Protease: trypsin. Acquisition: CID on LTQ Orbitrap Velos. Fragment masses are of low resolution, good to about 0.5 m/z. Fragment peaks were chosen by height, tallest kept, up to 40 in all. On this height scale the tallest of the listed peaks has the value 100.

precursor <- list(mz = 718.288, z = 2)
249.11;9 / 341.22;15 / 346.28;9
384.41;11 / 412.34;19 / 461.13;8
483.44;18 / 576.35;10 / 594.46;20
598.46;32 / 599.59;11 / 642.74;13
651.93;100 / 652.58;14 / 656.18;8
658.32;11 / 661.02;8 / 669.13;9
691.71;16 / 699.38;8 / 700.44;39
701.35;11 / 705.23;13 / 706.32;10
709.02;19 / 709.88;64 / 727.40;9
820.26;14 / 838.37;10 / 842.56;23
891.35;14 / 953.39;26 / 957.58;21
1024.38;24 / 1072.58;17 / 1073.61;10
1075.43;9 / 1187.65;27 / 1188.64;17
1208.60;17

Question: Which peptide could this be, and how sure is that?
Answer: VKLAADEDDDDDD
ID confidence: 0.99
Could also be: n/a

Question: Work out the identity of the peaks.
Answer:
249.11: y2
341.22: b3
384.41: a4
412.34: b4
461.13: y4-H2O
483.44: b5
598.46: b6
599.59: b6 isotope
651.93: b12++
669.13: y12++
727.40: b7
820.26: y7-H2O
838.37: y7
842.56: b8
953.39: y8
957.58: b9
1024.38: y9
1072.58: b10
1073.61: b10 isotope
1187.65: b11
1188.64: b11 isotope
1208.60: y11

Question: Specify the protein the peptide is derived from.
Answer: Nucleophosmin (NPM1, P06748), residues 156 to 168.

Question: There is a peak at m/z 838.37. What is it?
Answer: Peak at m/z 838.37, assigned y7: the last 7 residues (EDDDDDD), charge 1+.

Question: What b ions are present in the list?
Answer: b3, b4, b5, b6, b7, b8, b9, b10, b11 and b12.

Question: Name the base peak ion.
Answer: That's b12++ at m/z 651.93, in other words the first 12 residues (VKLAADEDDDDD), charge 2+.